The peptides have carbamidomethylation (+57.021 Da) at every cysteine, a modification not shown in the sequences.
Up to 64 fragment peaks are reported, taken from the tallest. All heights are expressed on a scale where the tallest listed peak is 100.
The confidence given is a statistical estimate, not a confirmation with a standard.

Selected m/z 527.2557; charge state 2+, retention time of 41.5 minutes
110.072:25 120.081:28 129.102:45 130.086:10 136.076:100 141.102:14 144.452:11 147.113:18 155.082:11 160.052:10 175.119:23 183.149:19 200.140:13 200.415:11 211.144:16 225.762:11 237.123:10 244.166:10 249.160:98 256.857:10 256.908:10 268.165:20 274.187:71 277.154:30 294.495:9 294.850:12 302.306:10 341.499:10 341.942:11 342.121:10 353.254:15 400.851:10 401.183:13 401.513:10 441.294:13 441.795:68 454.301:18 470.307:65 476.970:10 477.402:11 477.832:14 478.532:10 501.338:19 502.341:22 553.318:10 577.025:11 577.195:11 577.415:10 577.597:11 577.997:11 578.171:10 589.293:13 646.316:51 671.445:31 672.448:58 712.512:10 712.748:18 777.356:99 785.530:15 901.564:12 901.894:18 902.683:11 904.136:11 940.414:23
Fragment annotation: 175.119 = y1+ +R, 274.187 = y2+ +V, 589.293 = y5+ +AED, 646.316 = y6+ +G, 777.356 = y7+ +M, 940.414 = y8+ +Y, 277.154 = b2+ +IY, 249.160 = a2+, 136.076 = imm Y
Possible identities:
1) IYMGAEDVR (prob. 99%)
Molecular formula: C45H72N12O15S
Error: +0.7 ppm
Matched intensity: 36%
Cleavages seen: 6 of 8
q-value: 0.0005
Protein match: Tryptophan synthase (A0A0F7SQ36)
Protein positions: 402-410

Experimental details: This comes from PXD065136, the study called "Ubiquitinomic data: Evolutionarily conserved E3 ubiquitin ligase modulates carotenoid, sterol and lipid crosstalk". organism=Phaffia rhodozyma. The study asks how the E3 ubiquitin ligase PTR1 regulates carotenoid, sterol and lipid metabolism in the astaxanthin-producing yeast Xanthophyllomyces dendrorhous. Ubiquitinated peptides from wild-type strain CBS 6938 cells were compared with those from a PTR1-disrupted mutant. Experimental condition: strain: CBS 6938; material: cells; time: 12 h culture; extract: K-ε-GG ubiquitin remnant peptide enrichment. Digestion: trypsin. The fragmentation method was HCD, and the measurements were made on Q Exactive HF-X.